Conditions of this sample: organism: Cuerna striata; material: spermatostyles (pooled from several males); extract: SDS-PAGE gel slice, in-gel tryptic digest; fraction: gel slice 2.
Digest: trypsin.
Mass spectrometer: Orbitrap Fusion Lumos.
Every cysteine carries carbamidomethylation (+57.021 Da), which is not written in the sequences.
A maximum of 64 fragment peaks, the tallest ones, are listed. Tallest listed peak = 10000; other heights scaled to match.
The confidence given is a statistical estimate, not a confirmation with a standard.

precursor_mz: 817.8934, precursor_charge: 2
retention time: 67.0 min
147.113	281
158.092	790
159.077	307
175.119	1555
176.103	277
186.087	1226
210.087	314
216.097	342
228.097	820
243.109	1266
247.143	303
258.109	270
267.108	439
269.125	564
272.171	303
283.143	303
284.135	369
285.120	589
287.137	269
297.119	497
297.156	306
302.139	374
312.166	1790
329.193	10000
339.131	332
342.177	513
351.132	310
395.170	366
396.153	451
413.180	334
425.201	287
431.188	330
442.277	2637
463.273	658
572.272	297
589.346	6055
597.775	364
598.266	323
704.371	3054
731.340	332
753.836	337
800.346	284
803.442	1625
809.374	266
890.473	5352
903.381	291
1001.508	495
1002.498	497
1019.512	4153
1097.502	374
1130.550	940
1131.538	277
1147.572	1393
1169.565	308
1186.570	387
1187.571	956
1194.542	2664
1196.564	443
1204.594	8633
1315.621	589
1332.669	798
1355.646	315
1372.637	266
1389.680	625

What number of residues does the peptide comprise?
Residue count: 16.

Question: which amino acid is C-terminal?
R, that is, arginine.

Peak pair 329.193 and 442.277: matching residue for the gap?
Observed 113.084, residue mass 113.084, matched to leucine or isoleucine (L/I).

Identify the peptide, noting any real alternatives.
GSTGQGQESVDFLPGR - confident, 99%

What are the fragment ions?
y(1) = 175.12; y(3) = 329.19; y(4) = 442.28; y(5) = 589.35; y(6) = 704.37; y(7) = 803.44; y(8) = 890.47; y(9) = 1019.51; y(10) = 1147.57; y(11) = 1204.59; y(13) = 1389.68; b(5) = 431.19; y(1)-NH3 = 158.09; y(3)-NH3 = 312.17; y(9)-H2O = 1001.51; y(9)-NH3 = 1002.50; y(10)-NH3 = 1130.55; y(11)-NH3 = 1187.57; y(12)-NH3 = 1315.62; y(13)-NH3 = 1372.64; b(3)-H2O = 228.10; b(4)-H2O = 285.12; b(5)-H2O = 413.18; precursor-NH3 2+ = 809.37; internal TG = 159.08; internal GQ = 186.09; internal GQG = 243.11; internal QE = 258.11; internal TGQ-H2O = 269.13; internal TGQ = 287.14

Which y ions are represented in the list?
y1, y3, y4, y5, y6, y7, y8, y9, y10, y11 and y13.

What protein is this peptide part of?
acylaminoacyl-peptidase (g.32372, A0A1B6FVD6, Cuerna arida), residues 508 to 523; it is shared, with other genes numbering 2.

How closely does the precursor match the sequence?
The m/z calculates to 817.8921, so the error is +1.6 ppm.

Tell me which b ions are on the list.
b5.